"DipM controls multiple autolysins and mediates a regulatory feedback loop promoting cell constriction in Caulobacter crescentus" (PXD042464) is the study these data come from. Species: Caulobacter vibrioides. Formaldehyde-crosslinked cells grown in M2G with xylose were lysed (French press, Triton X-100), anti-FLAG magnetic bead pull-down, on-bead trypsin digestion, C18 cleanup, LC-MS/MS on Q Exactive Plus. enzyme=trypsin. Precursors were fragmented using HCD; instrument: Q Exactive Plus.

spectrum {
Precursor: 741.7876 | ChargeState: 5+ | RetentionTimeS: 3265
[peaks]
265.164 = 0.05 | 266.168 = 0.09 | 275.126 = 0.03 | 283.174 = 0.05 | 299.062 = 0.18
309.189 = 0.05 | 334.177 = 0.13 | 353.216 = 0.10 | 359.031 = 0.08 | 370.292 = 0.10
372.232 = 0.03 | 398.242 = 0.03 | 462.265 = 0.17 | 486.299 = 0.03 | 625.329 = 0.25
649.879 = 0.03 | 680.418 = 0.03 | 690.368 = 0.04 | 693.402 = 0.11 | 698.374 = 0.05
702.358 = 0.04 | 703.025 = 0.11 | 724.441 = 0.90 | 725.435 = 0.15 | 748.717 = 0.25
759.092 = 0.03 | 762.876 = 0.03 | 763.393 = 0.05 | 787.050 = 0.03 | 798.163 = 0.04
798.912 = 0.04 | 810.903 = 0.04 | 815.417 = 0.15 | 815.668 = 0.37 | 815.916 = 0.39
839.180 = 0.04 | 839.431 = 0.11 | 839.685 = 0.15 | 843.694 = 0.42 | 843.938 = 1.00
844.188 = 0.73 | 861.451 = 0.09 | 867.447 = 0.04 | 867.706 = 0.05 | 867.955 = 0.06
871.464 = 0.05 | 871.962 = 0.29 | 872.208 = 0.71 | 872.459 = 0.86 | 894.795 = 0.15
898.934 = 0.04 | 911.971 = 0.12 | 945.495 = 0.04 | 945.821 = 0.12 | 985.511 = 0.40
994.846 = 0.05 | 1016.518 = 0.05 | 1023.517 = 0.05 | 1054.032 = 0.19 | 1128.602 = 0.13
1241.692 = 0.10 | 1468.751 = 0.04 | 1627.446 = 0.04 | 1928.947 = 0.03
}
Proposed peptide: GYILAERGYPLLDHHFTPRPGAAETAFVYSISR 90%
Error: +3.1 ppm; Share of listed intensity explained: 21%; Bond coverage: 12 of 32; From protein: Soluble lytic murein transglycosylase SdpA (sdpA, A0A0H3C7P1); Protein positions: 505-537; Species: Caulobacter vibrioides; Precursor neutral mass: 3703.902 Da; Residues whose order the peaks leave open: G1-I3, L4-Y9, P10-L12, P18-R19, P20-A26, F27-V28, S30-R33
Assignments: 334.177 (b3), 462.265 (y4), 625.329 (y5), 703.025 (y19(3+)), 748.717 (y20(3+)), 787.050 (y21(3+)), 861.451 (y16(2+)), 871.464 (y7), 894.795 (y24(3+)), 911.971 (y17(2+)), 945.495 (b26(3+)), 945.821 (b26(3+) isotope), 985.511 (y18(2+)), 1023.517 (b9), 1054.032 (y19(2+)), 1468.751 (y14)